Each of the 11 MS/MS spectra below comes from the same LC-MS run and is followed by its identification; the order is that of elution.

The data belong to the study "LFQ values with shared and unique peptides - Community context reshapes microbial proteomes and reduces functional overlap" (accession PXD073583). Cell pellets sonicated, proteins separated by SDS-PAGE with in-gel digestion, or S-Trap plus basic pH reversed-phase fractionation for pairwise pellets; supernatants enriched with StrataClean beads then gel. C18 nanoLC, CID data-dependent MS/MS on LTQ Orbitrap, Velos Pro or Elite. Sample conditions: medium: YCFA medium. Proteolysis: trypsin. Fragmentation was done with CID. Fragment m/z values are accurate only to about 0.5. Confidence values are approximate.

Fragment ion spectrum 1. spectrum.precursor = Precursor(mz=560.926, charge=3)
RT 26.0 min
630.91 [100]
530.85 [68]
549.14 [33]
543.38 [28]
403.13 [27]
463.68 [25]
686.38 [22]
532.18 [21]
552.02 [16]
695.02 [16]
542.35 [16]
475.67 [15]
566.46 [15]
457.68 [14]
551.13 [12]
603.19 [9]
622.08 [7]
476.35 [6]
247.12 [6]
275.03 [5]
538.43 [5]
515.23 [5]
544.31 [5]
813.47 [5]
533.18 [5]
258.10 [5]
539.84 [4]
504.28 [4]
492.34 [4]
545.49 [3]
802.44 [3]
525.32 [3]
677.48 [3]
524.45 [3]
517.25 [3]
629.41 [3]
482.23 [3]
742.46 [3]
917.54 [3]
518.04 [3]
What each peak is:
y2-NH3	258.10
b3-H2O	403.13
y12^3+	463.68
y8^2+	482.23
b9^2+	525.32
y9^2+	530.85
b4-H2O	532.18
y10^2+	566.46
b5-H2O	603.19
y11^2+	630.91
y12^2+ or b12-H2O^2+	695.02
Likeliest peptide: EYQEAPDSEEDLKK (confidence 90%)

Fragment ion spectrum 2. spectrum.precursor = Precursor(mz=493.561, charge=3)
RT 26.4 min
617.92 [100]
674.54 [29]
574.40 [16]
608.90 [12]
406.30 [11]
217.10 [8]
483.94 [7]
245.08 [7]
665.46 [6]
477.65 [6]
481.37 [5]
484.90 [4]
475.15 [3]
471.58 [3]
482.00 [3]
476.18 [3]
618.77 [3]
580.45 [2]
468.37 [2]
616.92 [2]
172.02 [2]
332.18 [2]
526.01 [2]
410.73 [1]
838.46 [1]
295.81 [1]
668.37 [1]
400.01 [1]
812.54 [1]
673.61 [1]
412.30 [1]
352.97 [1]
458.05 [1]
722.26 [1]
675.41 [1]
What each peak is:
a2	217.10
b2	245.08
y11-H2O^3+	406.30
y8^2+	468.37
y4	475.15
y10^2+	574.40
y11^2+	617.92
y12-H2O^2+	665.46
y12^2+	674.54
Likeliest peptide: MLSPDDDDDKTVK (confidence 99%)

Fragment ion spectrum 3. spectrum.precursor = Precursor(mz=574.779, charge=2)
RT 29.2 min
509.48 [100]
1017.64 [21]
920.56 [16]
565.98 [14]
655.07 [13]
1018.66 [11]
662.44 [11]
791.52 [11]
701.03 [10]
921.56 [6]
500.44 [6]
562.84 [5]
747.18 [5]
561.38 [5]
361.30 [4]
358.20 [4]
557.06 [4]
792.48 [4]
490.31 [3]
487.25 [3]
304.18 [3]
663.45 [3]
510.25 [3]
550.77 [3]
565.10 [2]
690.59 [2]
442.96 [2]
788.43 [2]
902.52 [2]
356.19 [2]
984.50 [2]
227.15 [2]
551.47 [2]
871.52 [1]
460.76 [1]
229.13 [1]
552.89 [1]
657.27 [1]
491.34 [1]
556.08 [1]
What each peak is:
b2	229.13
b3	358.20
y3	361.30
b4	487.25
y4	490.31
y4 13C	491.34
y9-H2O^2+	500.44
y9^2+	509.48
y5	561.38
prec-H2O^2+	565.98
y6	662.44
y6 13C	663.45
b7	788.43
y7	791.52
y7 13C	792.48
y8-H2O	902.52
y8	920.56
y8 13C	921.56
b9-H2O	984.50
y9	1017.64
y9 13C	1018.66
Likeliest peptide: MPEETAETLK (confidence 99%)

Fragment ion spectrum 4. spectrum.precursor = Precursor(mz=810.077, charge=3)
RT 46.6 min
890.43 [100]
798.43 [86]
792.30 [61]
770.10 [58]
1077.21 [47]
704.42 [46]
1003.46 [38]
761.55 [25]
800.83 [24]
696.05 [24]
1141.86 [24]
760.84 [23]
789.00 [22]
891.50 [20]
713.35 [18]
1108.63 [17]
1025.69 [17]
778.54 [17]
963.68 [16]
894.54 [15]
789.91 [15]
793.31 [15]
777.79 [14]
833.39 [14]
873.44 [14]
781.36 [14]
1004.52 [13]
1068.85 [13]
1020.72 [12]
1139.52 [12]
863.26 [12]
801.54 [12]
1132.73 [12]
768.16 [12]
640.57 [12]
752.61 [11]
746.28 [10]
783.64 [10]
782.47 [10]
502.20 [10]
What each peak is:
b13-H2O^2+	640.57
y6	704.42
b14^2+	713.35
y14^2+	768.16
b15^2+	770.10
b8	781.36
b16^2+	798.43
y7	833.39
b17^2+	863.26
y8-NH3	873.44
y8	890.43
y8 13C	891.50
b9	894.54
b19^2+	963.68
y9	1003.46
y9 13C	1004.52
b20^2+	1020.72
b10	1025.69
b21^2+	1077.21
b22-H2O^2+	1132.73
b11	1139.52
b22^2+	1141.86
Likeliest peptide: GTVVSHSIIMNGTQIGENSNIEK (confidence 99%)

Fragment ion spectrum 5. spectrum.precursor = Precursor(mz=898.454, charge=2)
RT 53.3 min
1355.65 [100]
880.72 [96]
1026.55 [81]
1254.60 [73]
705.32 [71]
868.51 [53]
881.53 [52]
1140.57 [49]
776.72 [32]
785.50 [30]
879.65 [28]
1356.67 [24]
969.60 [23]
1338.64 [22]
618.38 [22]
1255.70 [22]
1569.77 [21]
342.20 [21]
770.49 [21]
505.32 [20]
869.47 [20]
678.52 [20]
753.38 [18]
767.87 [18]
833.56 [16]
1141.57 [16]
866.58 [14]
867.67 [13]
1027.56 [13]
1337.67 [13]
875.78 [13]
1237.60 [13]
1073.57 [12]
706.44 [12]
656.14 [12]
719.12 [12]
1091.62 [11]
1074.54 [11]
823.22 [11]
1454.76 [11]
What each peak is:
b3	342.20
y5	505.32
y6	618.38
y13^2+	678.52
y7	705.32
y7 13C	706.44
y14-H2O^2+	719.12
b7-NH3	753.38
b7	770.49
y15^2+	785.50
y8	868.51
y8 13C	869.47
y9	969.60
y10	1026.55
y10 13C	1027.56
b10-H2O	1073.57
b10	1091.62
y11	1140.57
y11 13C	1141.57
y12-NH3	1237.60
y12	1254.60
y12 13C	1255.70
y13-H2O	1337.67
y13-NH3	1338.64
y13	1355.65
y13 13C	1356.67
y14	1454.76
y15	1569.77
Likeliest peptide: IIDVTNNGTYSLTDAAK (confidence 99%)

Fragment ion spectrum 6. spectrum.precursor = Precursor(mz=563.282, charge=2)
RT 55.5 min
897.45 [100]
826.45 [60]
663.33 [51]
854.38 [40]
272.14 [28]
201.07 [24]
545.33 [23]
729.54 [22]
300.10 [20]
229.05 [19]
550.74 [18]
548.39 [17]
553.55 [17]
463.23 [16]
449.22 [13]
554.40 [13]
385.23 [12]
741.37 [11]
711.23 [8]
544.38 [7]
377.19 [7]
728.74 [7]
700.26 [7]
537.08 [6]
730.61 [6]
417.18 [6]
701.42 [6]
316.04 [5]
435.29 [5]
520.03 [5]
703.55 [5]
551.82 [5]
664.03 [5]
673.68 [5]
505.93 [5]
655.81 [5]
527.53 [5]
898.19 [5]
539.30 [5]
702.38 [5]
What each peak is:
a2	201.07
b2	229.05
y2 or a3	272.14
b3	300.10
y3	385.23
a4	435.29
y7^2+	449.22
b4	463.23
y8^2+	505.93
y4	548.39
y5	663.33
b6	741.37
y6	826.45
b7	854.38
y7	897.45
Likeliest peptide: DIAYDYIPR (confidence 99%)

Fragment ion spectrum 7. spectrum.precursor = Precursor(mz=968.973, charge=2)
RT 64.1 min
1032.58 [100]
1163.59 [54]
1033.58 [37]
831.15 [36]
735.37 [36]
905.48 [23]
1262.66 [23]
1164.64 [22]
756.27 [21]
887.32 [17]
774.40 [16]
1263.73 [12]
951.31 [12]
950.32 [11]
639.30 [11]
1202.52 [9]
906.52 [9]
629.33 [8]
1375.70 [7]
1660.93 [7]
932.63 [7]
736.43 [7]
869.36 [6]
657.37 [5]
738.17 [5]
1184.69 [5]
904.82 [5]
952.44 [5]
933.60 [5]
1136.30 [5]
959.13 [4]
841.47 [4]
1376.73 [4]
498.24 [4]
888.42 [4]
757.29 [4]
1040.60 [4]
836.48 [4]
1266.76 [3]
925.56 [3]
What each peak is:
b6-H2O	657.37
y7	735.37
y7 13C	736.43
b7-H2O	756.27
b7-H2O 13C	757.29
b7	774.40
y16^2+	831.15
b8-H2O	887.32
b8	905.48
b8 13C	906.52
y10	1032.58
y10 13C	1033.58
y11	1163.59
y11 13C	1164.64
b11-H2O	1184.69
b11	1202.52
y12	1262.66
y12 13C	1263.73
y13	1375.70
y13 13C	1376.73
y16	1660.93
Likeliest peptide: EM[Oxidation]PSTLVMPSIPEGSFAK (confidence 90%)

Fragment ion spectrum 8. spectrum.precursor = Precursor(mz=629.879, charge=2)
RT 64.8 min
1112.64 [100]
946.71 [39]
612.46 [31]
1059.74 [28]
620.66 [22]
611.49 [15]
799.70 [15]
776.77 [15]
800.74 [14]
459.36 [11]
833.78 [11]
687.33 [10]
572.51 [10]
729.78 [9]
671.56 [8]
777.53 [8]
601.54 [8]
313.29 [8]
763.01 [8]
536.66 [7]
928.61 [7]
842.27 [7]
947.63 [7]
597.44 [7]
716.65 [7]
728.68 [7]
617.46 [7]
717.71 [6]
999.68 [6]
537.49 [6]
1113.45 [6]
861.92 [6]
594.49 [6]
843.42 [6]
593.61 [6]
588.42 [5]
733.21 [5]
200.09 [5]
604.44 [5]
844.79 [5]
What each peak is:
b2	200.09
y4	459.36
y5	572.51
b5	588.42
y10^2+	594.49
y6	671.56
b6	687.33
y7	799.70
b8	928.61
y8	946.71
y8 13C	947.63
b9	999.68
y9	1059.74
b10	1112.64
b10 13C	1113.45
Likeliest peptide: AQIFQVIQAIK (confidence 99%)

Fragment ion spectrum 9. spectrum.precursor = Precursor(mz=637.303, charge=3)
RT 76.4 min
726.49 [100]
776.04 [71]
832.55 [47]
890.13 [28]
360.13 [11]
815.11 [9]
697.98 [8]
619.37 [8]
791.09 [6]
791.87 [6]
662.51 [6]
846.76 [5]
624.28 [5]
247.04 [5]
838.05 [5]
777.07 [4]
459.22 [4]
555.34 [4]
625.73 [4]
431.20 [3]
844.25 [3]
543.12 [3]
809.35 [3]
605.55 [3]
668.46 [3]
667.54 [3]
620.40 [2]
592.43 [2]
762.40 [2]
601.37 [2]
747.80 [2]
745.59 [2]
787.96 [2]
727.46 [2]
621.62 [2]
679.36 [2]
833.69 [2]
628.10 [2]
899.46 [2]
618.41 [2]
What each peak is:
b2	247.04
b3	360.13
b4	459.22
y9^2+	605.55
y10^2+	662.51
y11^2+	697.98
y12^2+	726.49
y6	762.40
y13^2+	776.04
y14^2+	832.55
y15^2+	890.13
y7	899.46
Likeliest peptide: MDIVGANFYHDLDMIR (confidence 99%)

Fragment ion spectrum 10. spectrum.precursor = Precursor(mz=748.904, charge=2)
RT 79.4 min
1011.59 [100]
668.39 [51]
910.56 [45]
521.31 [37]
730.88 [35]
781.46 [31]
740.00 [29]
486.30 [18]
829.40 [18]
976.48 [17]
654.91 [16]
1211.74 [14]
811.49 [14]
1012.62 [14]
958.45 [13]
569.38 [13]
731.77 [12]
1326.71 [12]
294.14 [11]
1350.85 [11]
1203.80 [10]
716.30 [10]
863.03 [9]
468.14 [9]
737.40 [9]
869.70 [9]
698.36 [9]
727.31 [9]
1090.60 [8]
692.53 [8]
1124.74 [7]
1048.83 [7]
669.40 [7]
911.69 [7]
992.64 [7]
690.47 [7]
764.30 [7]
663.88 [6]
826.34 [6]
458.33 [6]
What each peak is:
y2	294.14
a5	458.33
b5-H2O	468.14
b5	486.30
y4	521.31
b6-H2O	569.38
y11-H2O^2+	654.91
y11^2+	663.88
y5	668.39
y5 13C	669.40
y12-H2O^2+	690.47
b7-H2O	698.36
b7	716.30
prec-H2O^2+	740.00
y6	781.46
b8-H2O	811.49
b8	829.40
y7	910.56
y7 13C	911.69
b9-H2O	958.45
b9	976.48
y8	1011.59
y8 13C	1012.62
b10	1090.60
y9	1124.74
y10	1211.74
y11	1326.71
b12	1350.85
Likeliest peptide: VADSLTEIFNLFK (confidence 99%)

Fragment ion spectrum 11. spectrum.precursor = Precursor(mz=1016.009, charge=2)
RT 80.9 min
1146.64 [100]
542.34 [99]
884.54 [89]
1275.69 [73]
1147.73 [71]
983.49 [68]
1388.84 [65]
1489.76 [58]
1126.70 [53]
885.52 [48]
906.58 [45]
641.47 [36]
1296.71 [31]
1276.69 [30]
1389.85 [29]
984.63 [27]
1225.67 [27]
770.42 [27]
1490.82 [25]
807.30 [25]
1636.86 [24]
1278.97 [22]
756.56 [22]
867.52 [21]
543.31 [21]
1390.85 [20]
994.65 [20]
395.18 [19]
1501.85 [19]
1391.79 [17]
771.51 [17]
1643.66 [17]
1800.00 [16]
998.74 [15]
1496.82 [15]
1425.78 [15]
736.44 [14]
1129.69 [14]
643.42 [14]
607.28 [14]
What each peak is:
y3	395.18
y4	542.34
y4 13C	543.31
y5	641.47
b6	643.42
b7	756.56
y6	770.42
y6 13C	771.51
b8-H2O	867.52
y7	884.54
y8	983.49
y8 13C	984.63
b10-H2O	1129.69
y9	1146.64
y10	1275.69
y10 13C	1276.69
y11	1388.84
y11 13C	1389.85
b13	1489.76
b13 13C	1490.82
y12	1501.85
b14	1636.86
b15	1800.00
Likeliest peptide: ELASEILEYVNEVFYGR (confidence 99%)